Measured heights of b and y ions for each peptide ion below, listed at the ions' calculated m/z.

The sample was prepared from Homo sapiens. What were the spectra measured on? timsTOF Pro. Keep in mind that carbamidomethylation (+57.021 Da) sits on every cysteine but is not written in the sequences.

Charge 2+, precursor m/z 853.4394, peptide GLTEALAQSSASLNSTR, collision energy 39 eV
272.160 54 b(3)+
276.167 38 y(2)+
363.199 42 y(3)+
472.240 41 b(5)+
585.324 53 b(6)+
590.326 60 y(5)+
656.361 43 b(7)+
677.358 64 y(6)+
748.395 46 y(7)+
784.420 58 b(8)+
835.427 73 y(8)+
871.452 24 b(9)+
922.459 62 y(9)+
1050.517 35 y(10)+
1121.555 56 y(11)+
1234.639 100 y(12)+
1305.676 46 y(13)+
1535.766 53 y(15)+

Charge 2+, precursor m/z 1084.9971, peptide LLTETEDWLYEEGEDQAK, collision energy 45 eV
227.175 33 b(2)+
457.266 61 b(4)+
461.235 66 y(4)+
558.313 39 b(5)+
590.278 46 y(5)+
687.356 48 b(6)+
776.342 34 y(7)+
802.383 66 b(7)+
905.385 100 y(8)+
988.462 53 b(8)+
1068.448 50 y(9)+
1181.532 70 y(10)+
1264.610 32 b(10)+
1367.611 51 y(11)+
1482.638 37 y(12)+

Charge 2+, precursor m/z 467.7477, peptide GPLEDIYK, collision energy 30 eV
310.176 95 y(2)+
397.208 42 b(4)+
423.260 44 y(3)+
512.235 100 b(5)+
625.319 81 b(6)+
788.383 46 b(7)+

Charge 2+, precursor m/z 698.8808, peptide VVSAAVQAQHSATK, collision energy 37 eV
357.213 50 b(4)+
406.230 91 y(4)+
428.250 80 b(5)+
527.319 73 b(6)+
543.289 91 y(5)+
671.347 83 y(6)+
742.384 95 y(7)+
854.473 85 b(9)+
870.443 71 y(8)+
969.511 100 y(9)+
991.532 53 b(10)+
1040.548 43 y(10)+
1149.601 71 b(12)+
1198.617 8 y(12)+

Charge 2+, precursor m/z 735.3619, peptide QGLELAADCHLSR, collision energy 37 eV
262.151 59 y(2)+
299.171 79 b(3)+
428.214 100 b(4)+
512.294 70 y(4)+
541.298 90 b(5)+
612.335 76 b(6)+
672.325 65 y(5)+
787.352 87 y(6)+
858.389 55 y(7)+
929.426 92 y(8)+
1042.510 61 y(9)+
1171.552 66 y(10)+
1208.573 49 b(11)+
1295.605 50 b(12)+

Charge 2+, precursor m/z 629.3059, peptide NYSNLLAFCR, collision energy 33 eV
278.114 60 b(2)+
335.150 60 y(2)+
365.146 54 b(3)+
479.188 46 b(4)+
482.218 69 y(3)+
553.255 96 y(4)+
592.273 39 b(5)+
666.339 65 y(5)+
705.357 45 b(6)+
779.423 53 y(6)+
893.466 59 y(7)+
980.498 100 y(8)+

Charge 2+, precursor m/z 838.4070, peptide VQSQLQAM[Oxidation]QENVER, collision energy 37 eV
304.162 48 y(2)+
403.230 48 y(3)+
443.225 42 b(4)+
517.273 71 y(4)+
556.309 89 b(5)+
646.315 66 y(5)+
755.405 41 b(7)+
774.374 46 y(6)+
921.409 100 y(7)+
992.447 63 y(8)+
1120.505 34 y(9)+
1159.541 54 b(10)+
1233.589 59 y(10)+
1448.680 48 y(12)+

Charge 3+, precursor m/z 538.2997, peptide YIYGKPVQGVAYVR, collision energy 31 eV
274.187 44 y(2)+
277.155 12 b(2)+
437.251 42 y(3)+
494.782 47 y(9)++
508.288 73 y(4)+
587.341 35 y(11)++
607.356 43 y(5)+
664.378 44 y(6)+
668.872 49 y(12)++
792.436 33 y(7)+
891.505 17 y(8)+
988.557 100 y(9)+
1173.674 21 y(11)+

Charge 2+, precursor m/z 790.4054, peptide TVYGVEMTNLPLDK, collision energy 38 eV
364.187 62 b(3)+
375.224 49 y(3)+
421.208 68 b(4)+
472.277 100 y(4)+
520.277 47 b(5)+
585.361 52 y(5)+
649.319 24 b(6)+
699.404 52 y(6)+
800.451 51 y(7)+
931.492 19 y(8)+
1060.534 39 y(9)+
1159.603 6 y(10)+
1216.624 16 y(11)+
1318.671 39 b(12)+

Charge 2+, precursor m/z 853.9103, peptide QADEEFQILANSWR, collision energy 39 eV
444.173 47 b(4)+
562.273 94 y(4)+
573.215 100 b(5)+
633.310 80 y(5)+
720.284 55 b(6)+
746.394 30 y(6)+
848.342 60 b(7)+
859.478 83 y(7)+
987.537 66 y(8)+
1074.510 72 b(9)+
1134.605 43 y(9)+
1263.648 87 y(10)+
1392.691 39 y(11)+

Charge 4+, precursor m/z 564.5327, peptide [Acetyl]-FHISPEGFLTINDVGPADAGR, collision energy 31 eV
586.294 100 y(6)+
643.316 71 y(7)+
723.373 49 y(14)++
742.384 58 y(8)+
753.357 67 b(6)+
908.447 91 y(18)++

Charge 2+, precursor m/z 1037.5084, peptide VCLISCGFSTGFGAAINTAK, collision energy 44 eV
260.106 100 b(2)+
373.190 56 b(3)+
433.241 51 y(4)+
486.274 34 b(4)+
617.362 36 y(6)+
688.399 16 y(7)+
733.337 36 b(6)+
745.420 84 y(8)+
790.359 46 b(7)+
949.510 85 y(10)+
1024.459 65 b(9)+
1050.558 27 y(11)+
1125.507 33 b(10)+
1284.658 24 y(13)+

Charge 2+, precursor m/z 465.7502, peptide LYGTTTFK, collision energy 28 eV
277.155 43 b(2)+
395.229 100 y(3)+
496.277 53 y(4)+
654.346 41 y(6)+
817.409 31 y(7)+